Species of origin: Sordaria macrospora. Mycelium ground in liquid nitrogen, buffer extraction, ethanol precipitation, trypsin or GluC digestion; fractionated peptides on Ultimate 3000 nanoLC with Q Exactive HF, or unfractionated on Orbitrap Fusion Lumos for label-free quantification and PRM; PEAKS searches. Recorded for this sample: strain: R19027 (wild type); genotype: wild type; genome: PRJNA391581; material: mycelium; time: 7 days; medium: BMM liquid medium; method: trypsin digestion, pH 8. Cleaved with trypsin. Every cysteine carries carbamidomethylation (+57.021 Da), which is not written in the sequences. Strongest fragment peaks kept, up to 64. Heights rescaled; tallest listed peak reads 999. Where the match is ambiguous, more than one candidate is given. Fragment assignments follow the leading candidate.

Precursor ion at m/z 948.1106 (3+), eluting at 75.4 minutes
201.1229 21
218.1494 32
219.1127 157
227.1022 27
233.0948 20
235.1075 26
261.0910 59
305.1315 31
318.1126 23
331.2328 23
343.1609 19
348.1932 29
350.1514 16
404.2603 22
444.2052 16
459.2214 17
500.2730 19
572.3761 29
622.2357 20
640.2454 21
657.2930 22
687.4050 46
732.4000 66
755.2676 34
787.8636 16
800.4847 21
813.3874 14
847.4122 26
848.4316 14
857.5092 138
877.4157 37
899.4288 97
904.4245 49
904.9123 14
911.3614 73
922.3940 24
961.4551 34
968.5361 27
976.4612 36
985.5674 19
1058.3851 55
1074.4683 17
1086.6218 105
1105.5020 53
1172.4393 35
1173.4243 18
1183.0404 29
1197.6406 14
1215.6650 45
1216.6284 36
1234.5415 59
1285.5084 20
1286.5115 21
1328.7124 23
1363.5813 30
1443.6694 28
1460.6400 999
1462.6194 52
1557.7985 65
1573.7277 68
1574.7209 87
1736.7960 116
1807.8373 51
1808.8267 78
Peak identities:
404.26 y3 +TKR
732.40 y6 +AQE
847.41 y7 +D
976.46 y8 +E
1105.50 y9 +E
1234.54 y10 +E
1363.58 y11 +E
1460.64 y12 +P
1573.73 y13 +L
1736.80 y14 +Y
1807.84 y15 +A
904.42 y15++
219.11 b2 +FA
350.15 b3 +M
922.39 b9
201.12 int SL
227.10 int PE
233.09 int ME-CO
235.11 int AY
261.09 int ME
318.11 int MEG
348.19 int IAY
1574.72 y13 iso1
1808.83 y15 iso1
Candidates: {"FAMEGADSLIAYLPEEEEDAQETKR": 0.99}
Modified residues: none
Molecular formula: C122H188N30O46S
Precursor error: +3.0 ppm
Explained intensity: 61%
Bonds covered: 14 of 24
Source protein: Oxidoreductase (SMACR_08481, A0A8S8ZJW1)
Position in protein: 75-99
Organism: Sordaria macrospora
Precursor neutral mass: 2841.310 Da
Order taken from the database: F1-A2, E4-L9, A20-E22, T23-R25